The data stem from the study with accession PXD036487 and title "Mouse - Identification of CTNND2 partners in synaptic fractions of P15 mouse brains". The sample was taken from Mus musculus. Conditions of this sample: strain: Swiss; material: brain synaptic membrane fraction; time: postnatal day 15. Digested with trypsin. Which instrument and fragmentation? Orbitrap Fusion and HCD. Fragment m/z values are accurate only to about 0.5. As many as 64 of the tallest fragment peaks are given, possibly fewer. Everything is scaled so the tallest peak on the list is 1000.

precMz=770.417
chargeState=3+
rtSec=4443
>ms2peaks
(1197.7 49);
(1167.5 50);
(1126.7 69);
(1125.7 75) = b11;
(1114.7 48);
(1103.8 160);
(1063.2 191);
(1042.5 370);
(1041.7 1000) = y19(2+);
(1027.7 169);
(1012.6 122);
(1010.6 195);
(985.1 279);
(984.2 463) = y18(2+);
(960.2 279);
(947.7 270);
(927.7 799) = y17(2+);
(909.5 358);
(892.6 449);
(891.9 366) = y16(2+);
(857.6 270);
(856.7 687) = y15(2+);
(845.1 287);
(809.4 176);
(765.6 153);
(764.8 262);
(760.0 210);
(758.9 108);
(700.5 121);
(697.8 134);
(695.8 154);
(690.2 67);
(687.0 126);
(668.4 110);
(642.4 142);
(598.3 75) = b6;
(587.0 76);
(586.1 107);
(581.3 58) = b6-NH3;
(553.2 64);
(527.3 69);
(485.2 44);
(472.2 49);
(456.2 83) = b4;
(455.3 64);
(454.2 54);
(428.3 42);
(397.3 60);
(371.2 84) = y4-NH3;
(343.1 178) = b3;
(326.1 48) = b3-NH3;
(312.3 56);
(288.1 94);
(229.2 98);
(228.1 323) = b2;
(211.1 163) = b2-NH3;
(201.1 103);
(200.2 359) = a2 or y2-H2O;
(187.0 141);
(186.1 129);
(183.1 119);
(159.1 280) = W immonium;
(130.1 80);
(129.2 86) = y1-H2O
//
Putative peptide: NLDLAAPTAEEAQRWVRGLAK
Confidence in the match: 0.90
Mods: none
Theoretical neutral mass: 2308.2288 Da
Share of listed intensity explained: 43%
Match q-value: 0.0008
Source protein: 1-phosphatidylinositol 4,5-bisphosphate phosphodiesterase delta-3 (Plcd3, Q8K2J0)
Location: 145-165
Species: Mus musculus
Measured neutral mass: 2308.229 Da
Order taken from the database: N1-L2, P7-E11, A12-K21